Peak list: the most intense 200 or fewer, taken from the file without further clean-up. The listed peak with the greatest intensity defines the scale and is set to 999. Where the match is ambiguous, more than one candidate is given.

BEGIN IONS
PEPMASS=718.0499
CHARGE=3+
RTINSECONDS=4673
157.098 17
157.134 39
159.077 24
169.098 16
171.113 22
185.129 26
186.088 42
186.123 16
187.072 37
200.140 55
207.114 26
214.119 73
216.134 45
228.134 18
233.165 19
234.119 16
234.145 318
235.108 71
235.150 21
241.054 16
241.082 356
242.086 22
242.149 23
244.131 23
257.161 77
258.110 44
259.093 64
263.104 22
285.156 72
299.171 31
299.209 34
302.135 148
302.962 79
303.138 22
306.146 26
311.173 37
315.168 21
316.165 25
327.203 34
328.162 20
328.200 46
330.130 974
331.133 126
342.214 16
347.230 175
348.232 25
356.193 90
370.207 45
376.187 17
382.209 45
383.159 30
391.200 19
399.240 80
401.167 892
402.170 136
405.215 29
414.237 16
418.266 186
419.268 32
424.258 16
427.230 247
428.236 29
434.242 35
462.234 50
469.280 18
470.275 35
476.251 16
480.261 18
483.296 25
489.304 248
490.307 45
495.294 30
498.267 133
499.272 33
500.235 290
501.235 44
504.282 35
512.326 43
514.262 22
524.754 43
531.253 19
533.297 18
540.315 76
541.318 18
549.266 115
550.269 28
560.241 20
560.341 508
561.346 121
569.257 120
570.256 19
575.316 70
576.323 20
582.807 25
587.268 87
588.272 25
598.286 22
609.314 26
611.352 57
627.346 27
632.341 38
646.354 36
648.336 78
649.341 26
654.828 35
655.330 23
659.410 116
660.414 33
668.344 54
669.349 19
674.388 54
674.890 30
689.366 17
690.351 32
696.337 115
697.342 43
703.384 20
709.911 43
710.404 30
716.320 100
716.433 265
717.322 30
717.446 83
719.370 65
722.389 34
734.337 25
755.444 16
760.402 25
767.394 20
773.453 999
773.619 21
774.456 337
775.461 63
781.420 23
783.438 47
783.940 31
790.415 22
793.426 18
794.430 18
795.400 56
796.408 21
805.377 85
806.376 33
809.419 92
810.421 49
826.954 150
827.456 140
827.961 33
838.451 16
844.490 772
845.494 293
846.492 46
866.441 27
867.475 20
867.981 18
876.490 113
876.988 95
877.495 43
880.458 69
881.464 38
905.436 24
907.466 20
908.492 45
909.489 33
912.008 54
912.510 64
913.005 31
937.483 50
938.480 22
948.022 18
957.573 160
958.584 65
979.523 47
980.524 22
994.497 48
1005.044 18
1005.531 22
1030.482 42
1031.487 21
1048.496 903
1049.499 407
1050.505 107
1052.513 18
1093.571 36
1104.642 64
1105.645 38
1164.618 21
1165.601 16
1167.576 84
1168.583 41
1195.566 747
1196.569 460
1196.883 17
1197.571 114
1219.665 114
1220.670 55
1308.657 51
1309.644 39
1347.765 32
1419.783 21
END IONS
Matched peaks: 157.098 internal GV; 157.134 internal LA-CO; 159.077 internal DA-CO; 171.113 internal AV; 185.129 internal LA; 186.088 internal AGG; 187.072 internal DA; 200.140 internal AK; 207.114 internal SF-CO; 214.119 internal GGV; 216.134 y2-H2O; 228.134 internal GVA; 234.145 y2; 235.108 internal SF; 235.150 y2 M+1; 241.082 b2-H2O; 242.086 b2-H2O M+1; 242.149 internal AAV; 244.131 internal KD; 258.110 internal DAA; 259.093 b2; 263.104 internal DF; 285.156 internal AGGV; 299.171 internal LAGG; 302.135 a3; 303.138 a3 M+1; 306.146 internal SFA; 315.168 internal AKD; 327.203 internal AAAI; 330.130 b3; 331.133 b3 M+1; 347.230 y3; 348.232 y3 M+1; 376.187 internal DFL; 383.159 b4-H2O; 391.200 internal KDF; 401.167 b4; 402.170 b4 M+1; 405.215 internal AVSF; 414.237 y10-NH3++; 418.266 y4; 419.268 y4 M+1; 434.242 internal SFAK; 462.234 internal FAKD; 489.304 y5; 490.307 y5 M+1; 500.235 b5; 501.235 b5 M+1; 504.282 internal KDFL; 524.754 b10++; 560.341 y6; 561.346 y6 M+1; 569.257 b6-H2O; 570.256 b6-H2O M+1; 587.268 b6; 588.272 b6 M+1; 598.286 b11++; 654.828 b12++; 655.330 b12++ M+1; 659.410 y7; 660.414 y7 M+1; 674.388 y14++; 674.890 y14++ M+1; 690.351 b13++; 709.911 y15++; 716.320 b7-H2O; 716.433 y8; 717.322 b7-H2O M+1; 734.337 b7; 755.444 y9-H2O; 773.453 y9; 774.456 y9 M+1; 775.461 y9 M+2; 783.438 y16++; 783.940 y16++ M+1; 805.377 b8; 806.376 b8 M+1; 826.954 y17++; 827.456 y17++ M+1; 827.961 y17++ M+2; 844.490 y10; 845.494 y10 M+1; 846.492 y10 M+2; 876.490 y18++; 876.988 y18++ M+1; 877.495 y18++ M+2; 912.008 y19++; 912.510 y19++ M+1; 913.005 y19++ M+2; 957.573 y11; 958.584 y11 M+1; 1005.044 y21++; 1030.482 b10-H2O; 1031.487 b10-H2O M+1; 1048.496 b10; 1049.499 b10 M+1; 1050.505 b10 M+2; 1104.642 y12; 1105.645 y12 M+1; 1167.576 a11; 1168.583 a11 M+1; 1195.566 b11; 1196.569 b11 M+1; 1197.571 b11 M+2; 1219.665 y13; 1220.670 y13 M+1; 1308.657 b12; 1347.765 y14
Proposed sequence: (+42.01)-TDAAVSFAKDFLAGGVAAAISK
Est. probability: 99%
Mods: acetylation on the N-terminus
Theoretical neutral mass: 2151.1212 Da
Explained intensity: 79%
Backbone bonds with an ion: 20 of 21
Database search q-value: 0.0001
Organism: Homo sapiens
Residues whose order the peaks leave open: S21-K22

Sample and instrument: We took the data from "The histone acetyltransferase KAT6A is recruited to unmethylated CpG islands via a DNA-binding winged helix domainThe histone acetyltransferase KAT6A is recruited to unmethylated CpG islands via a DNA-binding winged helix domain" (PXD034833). Sample organism: Homo sapiens. Recorded for this sample: strain: HEK293; material: cells; extract: FLAG immunoprecipitation. The protease used was trypsin. Mass spectrometer: Q Exactive HF. Fragmentation method: HCD.